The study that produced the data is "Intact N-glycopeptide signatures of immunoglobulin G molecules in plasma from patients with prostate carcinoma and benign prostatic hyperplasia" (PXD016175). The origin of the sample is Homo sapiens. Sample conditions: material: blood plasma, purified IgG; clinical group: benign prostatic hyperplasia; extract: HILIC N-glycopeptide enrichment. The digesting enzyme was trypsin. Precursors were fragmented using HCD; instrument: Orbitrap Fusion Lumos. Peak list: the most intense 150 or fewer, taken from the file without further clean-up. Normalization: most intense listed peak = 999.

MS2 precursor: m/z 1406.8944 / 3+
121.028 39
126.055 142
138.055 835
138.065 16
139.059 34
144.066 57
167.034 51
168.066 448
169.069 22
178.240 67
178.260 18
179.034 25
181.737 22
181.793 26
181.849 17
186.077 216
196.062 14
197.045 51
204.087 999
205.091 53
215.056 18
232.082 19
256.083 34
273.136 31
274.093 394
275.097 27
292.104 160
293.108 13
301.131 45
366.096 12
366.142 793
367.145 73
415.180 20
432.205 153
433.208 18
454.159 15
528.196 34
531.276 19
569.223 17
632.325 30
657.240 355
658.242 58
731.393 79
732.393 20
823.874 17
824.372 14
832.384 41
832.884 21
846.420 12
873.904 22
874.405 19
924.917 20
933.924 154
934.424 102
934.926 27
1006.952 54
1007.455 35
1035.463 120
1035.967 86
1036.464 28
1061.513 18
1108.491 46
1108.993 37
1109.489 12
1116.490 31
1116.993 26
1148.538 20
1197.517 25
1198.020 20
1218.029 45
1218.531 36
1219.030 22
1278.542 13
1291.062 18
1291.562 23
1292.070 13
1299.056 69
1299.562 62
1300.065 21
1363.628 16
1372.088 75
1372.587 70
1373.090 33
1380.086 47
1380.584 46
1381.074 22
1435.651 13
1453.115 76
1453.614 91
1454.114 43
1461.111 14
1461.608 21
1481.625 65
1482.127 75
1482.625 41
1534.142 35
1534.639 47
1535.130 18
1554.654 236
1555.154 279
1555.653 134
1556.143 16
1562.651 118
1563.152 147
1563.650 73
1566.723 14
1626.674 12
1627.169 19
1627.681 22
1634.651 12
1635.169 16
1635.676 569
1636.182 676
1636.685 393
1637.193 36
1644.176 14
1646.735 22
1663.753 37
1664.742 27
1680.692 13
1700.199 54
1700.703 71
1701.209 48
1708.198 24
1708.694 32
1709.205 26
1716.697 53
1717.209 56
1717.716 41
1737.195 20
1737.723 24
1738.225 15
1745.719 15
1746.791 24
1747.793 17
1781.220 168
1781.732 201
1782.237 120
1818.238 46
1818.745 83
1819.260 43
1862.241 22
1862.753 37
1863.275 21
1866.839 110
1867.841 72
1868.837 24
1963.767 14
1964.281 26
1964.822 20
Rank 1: HYTN[Glycan:HexNAc5Hex5Fuc1NeuAc2]SSQDVTVPC[Carbamidomethyl]R isolated at M+1 (fairly high, 90%)
Chemical formula: C166H265N29O95S
Matched intensity: 51%
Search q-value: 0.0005
Observed mass: 4217.661 Da (M+1 peak)
Order not fixed by the main ion series: H1-Y2, T3-N4, S6-Q7, P12-R14
Ion assignments:
ion	m/z
oxonium HexNAc fragment	138.055
oxonium HexNAc fragment M+1	139.059
oxonium HexNAc fragment	144.066
oxonium HexNAc-2H2O	168.066
oxonium HexNAc-2H2O M+1	169.069
oxonium HexNAc-H2O	186.077
oxonium HexNAc	204.087
oxonium HexNAc M+1	205.091
a2	273.136
oxonium NeuAc-H2O	274.093
oxonium NeuAc-H2O M+1	275.097
oxonium NeuAc	292.104
oxonium NeuAc M+1	293.108
b2	301.131
oxonium HexHexNAc	366.142
oxonium HexHexNAc M+1	367.145
y3-NH3	415.180
y3	432.205
y3 M+1	433.208
oxonium Hex2HexNAc	528.196
y4	531.276
y5	632.325
oxonium HexHexNAcNeuAc	657.240
oxonium HexHexNAcNeuAc M+1	658.242
y6	731.393
y6 M+1	732.393
Y0 2+	832.384
Y0 2+ M+1	832.884
y7	846.420
Y1 2+	933.924
Y1 2+ M+1	934.424
Y1 2+ M+2	934.926
Y1+Fuc 2+	1006.952
Y1+Fuc 2+ M+1	1007.455
Y2 2+	1035.463
Y2 2+ M+1	1035.967
Y2 2+ M+2	1036.464
y9	1061.513
Y2+Fuc 2+	1108.491
Y2+Fuc 2+ M+1	1108.993
Y2+Fuc 2+ M+2	1109.489
Y3 2+	1116.490
Y3 2+ M+1	1116.993
y10	1148.538
Y4 2+	1197.517
Y4 2+ M+1	1198.020
Y5 2+	1278.542
y12	1363.628
Y0	1663.753
Y1	1866.839
Y1 M+1	1867.841
Y1 M+2	1868.837